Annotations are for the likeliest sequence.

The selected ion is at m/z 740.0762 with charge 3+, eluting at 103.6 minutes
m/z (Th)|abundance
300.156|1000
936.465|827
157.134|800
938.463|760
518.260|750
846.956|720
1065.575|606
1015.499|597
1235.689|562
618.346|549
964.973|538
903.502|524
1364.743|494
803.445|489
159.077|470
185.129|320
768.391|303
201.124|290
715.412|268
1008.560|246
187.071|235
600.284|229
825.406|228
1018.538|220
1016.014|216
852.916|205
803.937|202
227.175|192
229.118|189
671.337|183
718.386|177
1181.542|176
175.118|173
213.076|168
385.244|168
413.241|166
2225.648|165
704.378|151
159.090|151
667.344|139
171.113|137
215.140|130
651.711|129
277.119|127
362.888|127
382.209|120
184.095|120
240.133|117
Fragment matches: y1 +R (175.118); y6 (715.412); y9 +GHV (1008.560); y10 +G (1065.575); y12 +GL (1235.689); y12^2 (618.346); y13 +E (1364.743); y14^2 +A (718.386); y16^2 +GL (803.445); y17^2 +S (846.956); y18^2 +L (903.502); b2 +AL (185.129); b3 +D (300.156); b4 +L (413.241); a2 (157.134); a4 (385.244); internal-EG-CO (159.077); internal-GL (171.113); internal-EG (187.071); internal-LS (201.124); internal-LL (227.175); internal-LD (229.118)
Top candidate: ALDLLSGLAEGLGGHVEQLVAR
Confidence: 0.99
Mods: none; Elemental formula: C97H164N28O31; Cleavages seen: 12 of 21; Observed mass: 2217.207 Da

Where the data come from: Species sampled: Homo sapiens. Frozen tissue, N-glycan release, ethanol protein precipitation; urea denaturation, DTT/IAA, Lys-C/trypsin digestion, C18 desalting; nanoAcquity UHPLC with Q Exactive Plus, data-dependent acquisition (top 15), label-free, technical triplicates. Sample conditions: material: lung tissue; clinical group: adjacent non-malignant lung tissue; method: nanoLC-MS/MS, Q Exactive Plus, data-dependent, label-free. Precursor fragmentation: HCD.